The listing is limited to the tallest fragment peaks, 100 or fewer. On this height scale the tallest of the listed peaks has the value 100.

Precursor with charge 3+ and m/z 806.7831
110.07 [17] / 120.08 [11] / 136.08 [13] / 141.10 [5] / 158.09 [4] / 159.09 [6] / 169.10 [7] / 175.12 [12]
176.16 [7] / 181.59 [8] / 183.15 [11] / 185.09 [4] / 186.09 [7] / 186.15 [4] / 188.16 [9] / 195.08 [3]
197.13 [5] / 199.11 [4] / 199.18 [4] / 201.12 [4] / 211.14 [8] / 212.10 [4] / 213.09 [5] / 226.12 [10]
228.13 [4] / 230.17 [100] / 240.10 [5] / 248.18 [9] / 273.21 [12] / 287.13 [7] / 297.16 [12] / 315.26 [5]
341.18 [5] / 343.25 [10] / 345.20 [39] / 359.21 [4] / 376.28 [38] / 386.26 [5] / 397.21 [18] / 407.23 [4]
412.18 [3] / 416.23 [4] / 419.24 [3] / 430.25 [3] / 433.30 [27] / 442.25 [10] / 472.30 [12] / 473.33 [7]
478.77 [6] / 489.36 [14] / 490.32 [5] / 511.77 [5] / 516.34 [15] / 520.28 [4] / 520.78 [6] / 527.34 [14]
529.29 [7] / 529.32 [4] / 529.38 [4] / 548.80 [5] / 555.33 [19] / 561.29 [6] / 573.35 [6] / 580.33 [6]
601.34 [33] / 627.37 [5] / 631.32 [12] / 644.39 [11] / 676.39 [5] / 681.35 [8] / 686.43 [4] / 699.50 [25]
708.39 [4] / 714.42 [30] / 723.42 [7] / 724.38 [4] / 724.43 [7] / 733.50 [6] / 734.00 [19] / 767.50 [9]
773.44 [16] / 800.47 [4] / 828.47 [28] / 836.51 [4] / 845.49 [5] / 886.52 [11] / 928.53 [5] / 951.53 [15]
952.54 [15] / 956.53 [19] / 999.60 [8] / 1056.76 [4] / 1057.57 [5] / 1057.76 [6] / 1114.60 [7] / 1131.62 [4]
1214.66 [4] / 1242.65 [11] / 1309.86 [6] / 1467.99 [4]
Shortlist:
- (tmt)-LEELNQTGQILLEQM(ox)GK(tmt) [99%]
Modified residues: a TMT 6/10/11-plex tag on the N-terminus, oxidation on M15 and a TMT 6/10/11-plex tag on K17 | Chemical formula: C99[13C]8H182N24[15N]2O34S | Intensity explained: 42% | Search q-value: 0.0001 | Precursor neutral mass: 2417.327 Da
Assignments: 230.17 intact tag; 287.13 int(QTG); 315.26 a1; 343.25 b1; 376.28 y1; 433.30 y2; 472.30 b2; 516.34 y3-CH4SO; 573.35 a3; 580.33 y3; 601.34 b3; 644.39 y4-CH4SO; 686.43 a4; 708.39 y4; 714.42 b4; 773.44 y5-CH4SO; 800.47 a5; 828.47 b5; 886.52 y6-CH4SO; 928.53 a6; 956.53 b6; 999.60 y7-CH4SO; 1057.57 b7; 1114.60 b8; 1214.66 a9; 1242.65 b9
Looks chimeric with: (tmt)-DPLPALDPQAIK(tmt)PILK(tmt) [z=3] - 442.25 b2; 489.36 y2; 555.33 b3; 699.50 y4; 723.42 b5; 836.51 b6; 951.53 b7; 1056.76 y5

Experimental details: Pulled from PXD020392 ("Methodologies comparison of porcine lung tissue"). The sample material stems from Sus scrofa domesticus. Experimental condition: material: lung tissue; tmt mix: control and hydrogen sulfide inhalation lung samples; fraction: fraction 4. The proteins were cleaved with trypsin. Spectra were recorded on Orbitrap Fusion Lumos using HCD fragmentation.